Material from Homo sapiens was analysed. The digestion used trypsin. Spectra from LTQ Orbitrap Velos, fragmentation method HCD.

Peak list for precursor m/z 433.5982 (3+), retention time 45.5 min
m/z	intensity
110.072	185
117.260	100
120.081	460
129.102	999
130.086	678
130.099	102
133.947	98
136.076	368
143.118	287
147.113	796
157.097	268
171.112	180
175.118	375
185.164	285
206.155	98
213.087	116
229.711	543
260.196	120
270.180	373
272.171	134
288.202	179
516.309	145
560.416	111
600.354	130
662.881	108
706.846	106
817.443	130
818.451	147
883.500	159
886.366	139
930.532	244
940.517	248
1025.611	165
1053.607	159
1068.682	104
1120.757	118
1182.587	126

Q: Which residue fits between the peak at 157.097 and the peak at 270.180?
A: Delta = 113.083; match: leucine or isoleucine (L/I) (residue mass 113.084).

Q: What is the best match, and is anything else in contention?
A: VGLVIGRGGETIK
Est. probability: 0.99
Other possibilities: none

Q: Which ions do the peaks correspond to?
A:
147.11 y(1)+
260.20 y(2)+
817.44 y(8)+
930.53 y(9)+
600.35 y(12)++
157.10 b(2)+
270.18 b(3)+
130.09 y(1)-NH3+
129.10 a(2)+
143.12 int. GL-CO
171.11 int. GL